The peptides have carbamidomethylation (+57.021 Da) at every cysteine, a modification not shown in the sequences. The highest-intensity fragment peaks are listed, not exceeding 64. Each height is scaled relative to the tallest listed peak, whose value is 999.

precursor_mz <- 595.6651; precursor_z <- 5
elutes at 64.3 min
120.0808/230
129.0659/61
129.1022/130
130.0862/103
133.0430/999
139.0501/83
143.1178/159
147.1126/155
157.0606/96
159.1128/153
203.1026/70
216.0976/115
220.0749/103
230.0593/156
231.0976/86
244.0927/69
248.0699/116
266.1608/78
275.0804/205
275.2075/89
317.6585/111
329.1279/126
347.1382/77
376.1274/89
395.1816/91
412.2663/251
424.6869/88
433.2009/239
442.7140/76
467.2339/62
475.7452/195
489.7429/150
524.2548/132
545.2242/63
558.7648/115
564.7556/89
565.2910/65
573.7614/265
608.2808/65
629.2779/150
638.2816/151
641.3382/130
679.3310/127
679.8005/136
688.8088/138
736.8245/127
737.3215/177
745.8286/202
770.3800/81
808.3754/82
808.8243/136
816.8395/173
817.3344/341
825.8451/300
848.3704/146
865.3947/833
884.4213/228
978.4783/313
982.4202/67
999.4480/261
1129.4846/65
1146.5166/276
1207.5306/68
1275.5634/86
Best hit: AWHGLNEGICSVCNTEFDNENDHKK - 99%
Modified residues: only the fixed ones
Chemical formula: C124H184N38O44S2
Precursor mass error: +4.1 ppm
Share of listed intensity explained: 86%
From protein: Uncharacterized protein LOC113494730 (LOC113494730, A0A7E5VL01)
Residues: 118-142
Organism: Trichoplusia ni
Ions assigned:
120.0808/230 immonium F
129.0659/61 unknown
129.1022/130 y1-18
130.0862/103 y1-17
133.0430/999 immonium C(cam)
139.0501/83 unknown
143.1178/159 unknown
147.1126/155 y1
157.0606/96 unknown
159.1128/153 unknown
203.1026/70 internal TE-28
216.0976/115 internal NT
220.0749/103 internal CS-28
230.0593/156 internal CS-18
231.0976/86 internal TE
244.0927/69 internal NE
248.0699/116 internal CS
266.1608/78 internal HK
275.0804/205 internal CN
275.2075/89 y2
317.6585/111 unknown
329.1279/126 internal CSV-18
347.1382/77 internal CSV
376.1274/89 internal CNT
395.1816/91 b3
412.2663/251 y3
424.6869/88 b8-17^2
433.2009/239 b8^2
442.7140/76 y7^2
467.2339/62 unknown
475.7452/195 unknown
489.7429/150 b9^2
524.2548/132 unknown
545.2242/63 unknown
558.7648/115 unknown
564.7556/89 y9-18^2
565.2910/65 b5
573.7614/265 y9^2
608.2808/65 unknown
629.2779/150 y10-18^2
638.2816/151 y10^2
641.3382/130 y5
679.3310/127 b6
679.8005/136 y11-18^2
688.8088/138 y11^2
736.8245/127 y12-18^2
737.3215/177 y12-17^2
745.8286/202 y12^2
770.3800/81 y6
808.3754/82 b7
808.8243/136 unknown
816.8395/173 y13-18^2
817.3344/341 y13-17^2
825.8451/300 y13^2
848.3704/146 b8-17
865.3947/833 b8
884.4213/228 y7
978.4783/313 b9
982.4202/67 y8-17
999.4480/261 y8
1129.4846/65 y9-17
1146.5166/276 y9
1207.5306/68 b11-18
1275.5634/86 y10

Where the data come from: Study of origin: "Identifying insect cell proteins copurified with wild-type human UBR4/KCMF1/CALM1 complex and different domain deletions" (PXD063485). Sample source (organism): Trichoplusia ni. Recorded for this sample: strain: High Five cells; material: purified recombinant human UBR4/KCMF1/CALM1 complex with copurified insect proteins; extract: HisTrap affinity and size-exclusion purification. The protease here was trypsin. Spectra were acquired by HCD fragmentation; the instrument was Orbitrap Exploris 480.